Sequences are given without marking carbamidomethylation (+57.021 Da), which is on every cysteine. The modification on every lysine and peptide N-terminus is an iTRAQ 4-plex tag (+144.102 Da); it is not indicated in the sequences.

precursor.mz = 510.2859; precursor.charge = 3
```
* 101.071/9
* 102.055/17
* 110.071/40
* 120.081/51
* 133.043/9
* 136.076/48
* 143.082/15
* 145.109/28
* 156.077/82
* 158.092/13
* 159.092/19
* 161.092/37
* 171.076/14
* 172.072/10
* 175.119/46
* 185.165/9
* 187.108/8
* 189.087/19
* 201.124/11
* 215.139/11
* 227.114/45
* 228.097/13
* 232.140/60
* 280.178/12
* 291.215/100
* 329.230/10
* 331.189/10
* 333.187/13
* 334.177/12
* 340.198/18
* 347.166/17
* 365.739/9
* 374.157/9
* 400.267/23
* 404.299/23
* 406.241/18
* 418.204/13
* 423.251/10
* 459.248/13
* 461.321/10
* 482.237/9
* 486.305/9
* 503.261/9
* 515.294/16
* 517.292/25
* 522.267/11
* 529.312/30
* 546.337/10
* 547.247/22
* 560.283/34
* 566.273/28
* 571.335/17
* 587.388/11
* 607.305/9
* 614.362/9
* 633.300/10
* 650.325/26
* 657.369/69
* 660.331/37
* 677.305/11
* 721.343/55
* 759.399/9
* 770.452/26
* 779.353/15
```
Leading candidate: ALAEQLVLEAN[Deamidated]GR
Estimated probability: 0.99
PTMs: deamidation on N11
Formula: C63[13C]3H113N18[15N]O22
Share of listed intensity explained: 30%
Bond coverage: 11 of 12
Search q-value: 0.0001
Organism: Mus musculus
Observed mass: 1527.836 Da
Residues the ladder does not order: A1-L2
Explained peaks:
101.071,imm. Q
102.055,imm. E
145.109,whole tag
158.092,y1-NH3
175.119,y1
232.140,y2
329.230,b2
347.166,y3
400.267,b3
418.204,y4
529.312,b4
547.247,y5
657.369,b5
660.331,y6
759.399,y7
770.452,b6

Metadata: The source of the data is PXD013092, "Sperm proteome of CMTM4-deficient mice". Species of origin: Mus musculus. The sample: material: sperm; itraq mix: Cmtm4 knockout and wild type. Protease used: trypsin. What were the spectra measured on? Q Exactive.